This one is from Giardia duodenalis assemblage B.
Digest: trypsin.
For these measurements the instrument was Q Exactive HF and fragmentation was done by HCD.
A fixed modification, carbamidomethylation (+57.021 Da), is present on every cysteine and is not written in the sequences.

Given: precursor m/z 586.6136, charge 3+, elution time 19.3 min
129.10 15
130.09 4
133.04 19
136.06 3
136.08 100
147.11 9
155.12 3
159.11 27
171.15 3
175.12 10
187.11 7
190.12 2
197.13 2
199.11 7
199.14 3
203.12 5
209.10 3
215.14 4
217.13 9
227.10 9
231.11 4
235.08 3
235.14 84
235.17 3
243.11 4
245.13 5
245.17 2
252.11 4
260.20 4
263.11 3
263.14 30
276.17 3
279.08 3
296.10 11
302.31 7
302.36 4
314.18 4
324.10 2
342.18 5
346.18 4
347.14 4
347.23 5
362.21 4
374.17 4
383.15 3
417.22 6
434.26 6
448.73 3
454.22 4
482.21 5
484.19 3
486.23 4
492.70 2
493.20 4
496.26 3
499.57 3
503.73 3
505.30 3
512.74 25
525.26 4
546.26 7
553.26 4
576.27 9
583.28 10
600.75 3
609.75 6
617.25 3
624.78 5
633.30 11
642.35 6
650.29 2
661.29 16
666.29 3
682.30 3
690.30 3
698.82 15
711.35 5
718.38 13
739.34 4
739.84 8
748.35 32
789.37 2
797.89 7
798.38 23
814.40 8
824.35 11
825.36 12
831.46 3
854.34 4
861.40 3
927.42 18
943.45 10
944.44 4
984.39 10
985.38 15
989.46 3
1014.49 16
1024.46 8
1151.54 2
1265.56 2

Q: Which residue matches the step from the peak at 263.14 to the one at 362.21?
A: The gap is 99.07, which matches valine (V), residue mass 99.07.

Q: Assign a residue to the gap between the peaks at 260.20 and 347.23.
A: The interval measures 87.03 and matches serine (S), residue mass 87.03.

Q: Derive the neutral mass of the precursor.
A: 1756.819 Da, where the mass equals 3 times (m/z − 1.00728).

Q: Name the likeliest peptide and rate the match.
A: YVVMNHAEGDHASSLK
Certainty: 0.99

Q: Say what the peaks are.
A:
129.10  y1-H2O
130.09  y1-NH3
136.08  imm Y
147.11  y1
171.15  int VV-CO
199.14  int VV
203.12  int VM-CO
209.10  int HA
231.11  int VM
235.14  a2
245.13  b2-H2O
252.11  int NH
260.20  y2
263.14  b2
347.23  y3
362.21  b3
383.15  int MNH
434.26  y4
482.21  int VMNH
505.30  y5
576.27  y11++
624.78  y12-NH3++
633.30  y12++
642.35  y6
690.30  y13-NH3++
698.82  y13++
739.34  y14-H2O++
739.84  y14-NH3++
748.35  y14++
789.37  y15-NH3++
797.89  y15++
798.38  b7-NH3
814.40  y8
927.42  b8-NH3
943.45  y9
944.44  b8
1014.49  y10
1151.54  y11
Probably co-isolated: SVCYDEAGNR (2+, m/z 585.74): y1 175.12, b2 187.11, y3 346.18, b3 347.14, y4 417.22, y5 546.26, y6 661.29, y7 824.35, y8 984.39